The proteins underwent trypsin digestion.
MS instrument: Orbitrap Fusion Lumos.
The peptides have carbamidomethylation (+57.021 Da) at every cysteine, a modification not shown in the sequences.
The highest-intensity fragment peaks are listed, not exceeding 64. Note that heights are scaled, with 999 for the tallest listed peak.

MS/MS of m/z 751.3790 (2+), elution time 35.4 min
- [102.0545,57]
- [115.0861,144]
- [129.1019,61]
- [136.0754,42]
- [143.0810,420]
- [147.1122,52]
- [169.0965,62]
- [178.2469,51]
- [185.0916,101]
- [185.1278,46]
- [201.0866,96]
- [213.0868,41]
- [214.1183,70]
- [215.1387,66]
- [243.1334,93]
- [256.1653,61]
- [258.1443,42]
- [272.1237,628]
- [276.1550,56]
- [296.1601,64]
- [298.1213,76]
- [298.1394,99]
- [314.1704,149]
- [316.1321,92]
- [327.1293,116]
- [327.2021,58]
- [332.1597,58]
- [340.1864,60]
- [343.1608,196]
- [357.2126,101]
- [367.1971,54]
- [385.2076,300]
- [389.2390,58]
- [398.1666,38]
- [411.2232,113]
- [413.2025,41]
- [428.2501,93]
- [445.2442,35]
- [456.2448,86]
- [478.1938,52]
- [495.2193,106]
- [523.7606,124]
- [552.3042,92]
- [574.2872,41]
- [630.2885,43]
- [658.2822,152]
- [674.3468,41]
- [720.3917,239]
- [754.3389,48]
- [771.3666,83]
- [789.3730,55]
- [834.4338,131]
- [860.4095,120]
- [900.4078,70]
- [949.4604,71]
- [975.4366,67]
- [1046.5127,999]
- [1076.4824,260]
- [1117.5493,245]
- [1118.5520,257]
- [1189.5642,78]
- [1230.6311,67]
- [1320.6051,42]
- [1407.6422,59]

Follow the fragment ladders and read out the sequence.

From precursor m/z 751.3790 and charge 2+, the neutral mass comes to 1500.743 Da.

y ladder, starting at 19.018 for water plus a proton, read from the C-terminus:
y1 147.1122: +128.0944 = K
y2 276.1550: +129.0428 = E
y3 389.2390: +113.0840 = L/I
y4 552.3042: +163.0652 = Y
y6 720.3917: +168.0875 = a mass that would fit A + P
y7 834.4338: +114.0421 = N
y8 949.4604: +115.0266 = D
y9 1046.5127: +97.0523 = P
y10 1117.5493: +71.0366 = A
y11 1230.6311: +113.0818 = L/I
Interval from the last y ion to the full peptide (MH+): 271.12 = a mass that would fit D + R

b series from the N-terminal end, starting value H+ (1.007):
b2 143.0810: +142.0737 = perhaps A + A
b3 272.1237: +129.0427 = E
b4 385.2076: +113.0839 = L/I
b5 456.2448: +71.0372 = A

These singly charged ions give only part of the sequence: <142.0737>ELAPDN<168.0875>YLEK. I and L are not distinguished.

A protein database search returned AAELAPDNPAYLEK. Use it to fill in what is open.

142.0737 = AA (calculated 142.074)
168.0875 = PA (calculated 168.090)
The whole peptide comes to 1500.746 Da, against 1500.743 measured.

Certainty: 99%
Ions assigned: 102.0545 = immonium E | 115.0861 = a2 | 129.1019 = y1-H2O | 136.0754 = immonium Y | 143.0810 = b2 | 147.1122 = y1 | 169.0965 = internal AP | 185.0916 = internal PD-CO | 185.1278 = internal LA | 201.0866 = internal AE | 213.0868 = internal PD | 215.1387 = internal EL-CO | 243.1334 = internal EL | 258.1443 = y2-H2O | 272.1237 = b3 | 276.1550 = y2 | 296.1601 = internal AEL-H2O | 314.1704 = internal AEL | 327.1293 = internal PDN | 332.1597 = internal PAY | 357.2126 = a4 | 367.1971 = b4-H2O | 385.2076 = b4 | 389.2390 = y3 | 398.1666 = internal APDN | 411.2232 = internal ELAP | 428.2501 = a5 | 445.2442 = internal PAYL | 456.2448 = b5 | 495.2193 = internal PDNPA | 523.7606 = y9^2 | 552.3042 = y4 | 574.2872 = internal PAYLE | 658.2822 = internal PDNPAY | 720.3917 = y6 | 834.4338 = y7 | 949.4604 = y8 | 1046.5127 = y9 | 1117.5493 = y10 | 1118.5520 = y10 iso1 | 1230.6311 = y11